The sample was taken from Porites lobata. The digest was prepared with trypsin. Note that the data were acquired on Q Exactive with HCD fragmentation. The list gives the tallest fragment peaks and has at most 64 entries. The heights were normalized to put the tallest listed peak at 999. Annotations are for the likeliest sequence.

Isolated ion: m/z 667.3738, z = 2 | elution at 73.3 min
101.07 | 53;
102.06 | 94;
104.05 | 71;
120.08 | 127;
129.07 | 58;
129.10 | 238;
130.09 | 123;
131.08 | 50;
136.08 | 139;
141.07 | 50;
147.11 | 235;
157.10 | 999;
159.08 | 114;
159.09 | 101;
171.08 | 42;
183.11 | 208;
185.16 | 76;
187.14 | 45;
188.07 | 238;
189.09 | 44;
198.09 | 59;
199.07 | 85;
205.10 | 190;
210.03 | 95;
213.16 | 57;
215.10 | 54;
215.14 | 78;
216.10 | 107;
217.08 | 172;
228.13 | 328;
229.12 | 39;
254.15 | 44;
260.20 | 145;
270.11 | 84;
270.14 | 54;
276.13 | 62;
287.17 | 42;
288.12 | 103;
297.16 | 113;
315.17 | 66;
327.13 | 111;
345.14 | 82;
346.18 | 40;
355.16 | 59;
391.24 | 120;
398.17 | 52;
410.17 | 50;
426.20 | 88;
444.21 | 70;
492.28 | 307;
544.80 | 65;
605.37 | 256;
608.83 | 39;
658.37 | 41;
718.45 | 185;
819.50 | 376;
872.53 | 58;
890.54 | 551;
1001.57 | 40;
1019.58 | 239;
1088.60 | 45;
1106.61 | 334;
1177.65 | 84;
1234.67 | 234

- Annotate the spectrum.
  147.11 y1 +K | 260.20 y2 +L | 391.24 y3 +M | 492.28 y4 +T | 605.37 y5 +L | 718.45 y6 +L | 819.50 y7 +T | 890.54 y8 +A | 1019.58 y9 +E | 1106.61 y10 +S | 1177.65 y11 +A | 1234.67 y12 +G | 157.10 b2 +VG | 228.13 b3 +A | 315.17 b4 +S | 444.21 b5 +E | 130.09 y1-NH3 | 872.53 y8-H2O | 1001.57 y9-H2O | 1088.60 y10-H2O | 544.80 y10-H2O++ | 608.83 y12-H2O++ | 297.16 b4-H2O | 426.20 b5-H2O | 129.10 a2 | 287.17 a4 | 658.37 p-H2O++ | 101.07 internal GA-CO | 129.07 internal GA | 131.08 internal AS-CO | 141.07 internal AS-H2O | 159.08 internal AS | 187.14 internal TL-CO | 189.09 internal SE-CO | 198.09 internal GAS-H2O | 199.07 internal SE-H2O | 215.14 internal TL | 216.10 internal GAS | 217.08 internal SE | 270.11 internal ASE-H2O | 288.12 internal ASE | 345.14 internal GASE | 346.18 internal LTM | 102.06 Imm-E | 104.05 Imm-M

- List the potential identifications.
  VGASEATLLTMLK
Conf.: 0.99